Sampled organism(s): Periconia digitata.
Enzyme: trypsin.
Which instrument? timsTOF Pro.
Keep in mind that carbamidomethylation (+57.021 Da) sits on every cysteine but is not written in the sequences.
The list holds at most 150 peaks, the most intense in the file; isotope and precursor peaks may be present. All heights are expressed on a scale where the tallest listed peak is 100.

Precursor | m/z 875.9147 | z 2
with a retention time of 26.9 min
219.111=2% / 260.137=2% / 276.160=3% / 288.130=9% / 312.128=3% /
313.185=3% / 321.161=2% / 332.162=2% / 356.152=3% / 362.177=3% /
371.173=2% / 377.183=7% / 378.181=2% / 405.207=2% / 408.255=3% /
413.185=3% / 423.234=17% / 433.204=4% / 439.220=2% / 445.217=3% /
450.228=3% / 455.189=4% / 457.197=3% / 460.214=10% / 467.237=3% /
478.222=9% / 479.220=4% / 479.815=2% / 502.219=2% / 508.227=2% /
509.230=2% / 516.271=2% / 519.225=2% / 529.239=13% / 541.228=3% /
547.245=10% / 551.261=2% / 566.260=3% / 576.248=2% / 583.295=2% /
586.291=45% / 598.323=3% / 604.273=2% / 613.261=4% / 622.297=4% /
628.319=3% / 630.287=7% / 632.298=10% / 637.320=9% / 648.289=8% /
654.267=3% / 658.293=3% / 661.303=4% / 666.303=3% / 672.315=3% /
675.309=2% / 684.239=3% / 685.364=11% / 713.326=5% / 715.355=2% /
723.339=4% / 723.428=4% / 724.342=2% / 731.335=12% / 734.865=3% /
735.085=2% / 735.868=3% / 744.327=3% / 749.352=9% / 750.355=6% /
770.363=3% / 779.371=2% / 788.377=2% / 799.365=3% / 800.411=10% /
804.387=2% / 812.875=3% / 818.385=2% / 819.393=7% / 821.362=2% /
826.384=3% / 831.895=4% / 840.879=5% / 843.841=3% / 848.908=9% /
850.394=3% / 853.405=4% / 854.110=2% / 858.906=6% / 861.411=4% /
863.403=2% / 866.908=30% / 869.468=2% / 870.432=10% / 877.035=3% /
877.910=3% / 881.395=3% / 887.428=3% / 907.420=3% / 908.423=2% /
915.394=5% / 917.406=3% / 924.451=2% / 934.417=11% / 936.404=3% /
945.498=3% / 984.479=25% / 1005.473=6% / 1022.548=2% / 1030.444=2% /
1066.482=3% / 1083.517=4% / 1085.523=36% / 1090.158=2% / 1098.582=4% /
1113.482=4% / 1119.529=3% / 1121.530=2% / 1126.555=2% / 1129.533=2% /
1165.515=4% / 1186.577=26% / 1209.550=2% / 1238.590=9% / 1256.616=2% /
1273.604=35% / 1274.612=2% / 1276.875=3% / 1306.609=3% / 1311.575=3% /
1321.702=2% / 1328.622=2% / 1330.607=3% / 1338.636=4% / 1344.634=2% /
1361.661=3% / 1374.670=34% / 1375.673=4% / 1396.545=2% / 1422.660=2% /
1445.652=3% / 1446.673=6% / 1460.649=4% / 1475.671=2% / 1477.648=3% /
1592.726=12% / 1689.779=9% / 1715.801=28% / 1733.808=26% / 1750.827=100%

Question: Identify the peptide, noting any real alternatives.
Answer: GTFATSTTNANVYFTR (confident, 99%)

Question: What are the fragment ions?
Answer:
| m/z | ion |
|---|---|
| 219.111 | int. FA |
| 276.160 | y2 |
| 288.130 | b3-H2O |
| 377.183 | b4 |
| 423.234 | y3 |
| 450.228 | a5 |
| 460.214 | b5-H2O |
| 478.222 | b5 |
| 547.245 | b6-H2O |
| 586.291 | y4 |
| 628.319 | y11-H2O++ |
| 637.320 | y11++ |
| 648.289 | b7-H2O |
| 666.303 | b7 |
| 685.364 | y5 |
| 723.339 | y13++ |
| 749.352 | b8-H2O |
| 750.355 | b8-H2O 13C |
| 788.377 | y14-NH3++ |
| 853.405 | y7-NH3 |
| 866.908 | prec-H2O++ |
| 870.432 | y7 |
| 881.395 | b9 |
| 934.417 | b10-H2O |
| 984.479 | y8 |
| 1066.482 | b11 |
| 1085.523 | y9 |
| 1186.577 | y10 |
| 1273.604 | y11 |
| 1274.612 | y11 13C |
| 1311.575 | b13-NH3 |
| 1328.622 | b13 |
| 1374.670 | y12 |
| 1375.673 | y12 13C |
| 1475.671 | b14 |
| 1750.827 | prec |

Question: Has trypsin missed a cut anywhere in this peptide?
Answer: No missed sites.

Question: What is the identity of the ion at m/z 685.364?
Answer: The signal at m/z 685.364 is annotated y5: the last 5 residues (VYFTR), charge 1+.

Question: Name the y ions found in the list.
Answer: y2, y3, y4, y5, y7, y8, y9, y10, y11, y12 and y13.